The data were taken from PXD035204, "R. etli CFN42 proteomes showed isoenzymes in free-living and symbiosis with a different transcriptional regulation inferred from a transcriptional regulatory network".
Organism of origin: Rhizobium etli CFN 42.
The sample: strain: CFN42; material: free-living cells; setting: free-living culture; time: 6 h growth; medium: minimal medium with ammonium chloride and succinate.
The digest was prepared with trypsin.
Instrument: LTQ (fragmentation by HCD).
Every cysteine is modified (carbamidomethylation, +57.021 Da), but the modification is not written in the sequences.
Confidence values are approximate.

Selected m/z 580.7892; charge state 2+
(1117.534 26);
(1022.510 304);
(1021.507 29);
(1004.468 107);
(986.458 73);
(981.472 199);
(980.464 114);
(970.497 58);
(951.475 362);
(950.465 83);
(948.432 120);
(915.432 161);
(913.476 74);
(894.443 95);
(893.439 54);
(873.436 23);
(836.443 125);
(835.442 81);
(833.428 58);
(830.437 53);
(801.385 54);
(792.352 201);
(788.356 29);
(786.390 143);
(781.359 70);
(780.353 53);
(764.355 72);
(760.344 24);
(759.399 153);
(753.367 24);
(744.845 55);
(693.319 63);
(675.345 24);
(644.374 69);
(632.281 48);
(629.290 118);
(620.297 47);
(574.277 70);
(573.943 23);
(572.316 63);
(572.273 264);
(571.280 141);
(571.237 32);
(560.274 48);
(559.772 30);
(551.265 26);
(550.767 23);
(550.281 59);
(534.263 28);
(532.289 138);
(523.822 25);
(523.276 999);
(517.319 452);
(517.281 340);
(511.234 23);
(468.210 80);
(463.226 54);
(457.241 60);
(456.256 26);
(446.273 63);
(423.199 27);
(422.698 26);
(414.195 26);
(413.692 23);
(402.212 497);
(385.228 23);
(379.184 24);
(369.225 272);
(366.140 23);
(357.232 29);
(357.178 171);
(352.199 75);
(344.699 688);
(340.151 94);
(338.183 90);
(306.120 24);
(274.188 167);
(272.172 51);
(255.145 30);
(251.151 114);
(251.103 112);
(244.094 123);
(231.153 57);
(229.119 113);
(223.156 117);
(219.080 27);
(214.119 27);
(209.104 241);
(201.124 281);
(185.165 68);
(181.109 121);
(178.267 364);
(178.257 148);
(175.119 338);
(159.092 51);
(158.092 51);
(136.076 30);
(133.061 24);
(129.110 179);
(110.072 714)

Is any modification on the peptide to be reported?
No, nothing to report.

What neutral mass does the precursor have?
1159.564 Da, obtained as 2 × (m/z − 1.00728).

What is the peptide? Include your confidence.
DLEDRYPPR - 99%

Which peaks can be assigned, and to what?
m/z 175.119: y1
m/z 272.172: y2
m/z 369.225: y3
m/z 532.289: y4
m/z 344.699: y5++
m/z 402.212: y6++
m/z 523.276: y8++
m/z 229.119: b2
m/z 629.290: b5
m/z 792.352: b6
m/z 986.458: b8
m/z 158.092: y1-NH3
m/z 255.145: y2-NH3
m/z 352.199: y3-NH3
m/z 786.390: y6-NH3
m/z 915.432: y7-NH3
m/z 340.151: b3-H2O
m/z 201.124: a2
m/z 764.355: a6
m/z 572.273: precursor-NH3++
m/z 136.076: Imm-Y
Probably mixed in: HLMTHHSLSPEEYR [z=3] - b2 251.151, y2 338.183, b5 620.297, y5 693.319, y6 780.353, y7 893.439, y8 980.464, y9 1117.534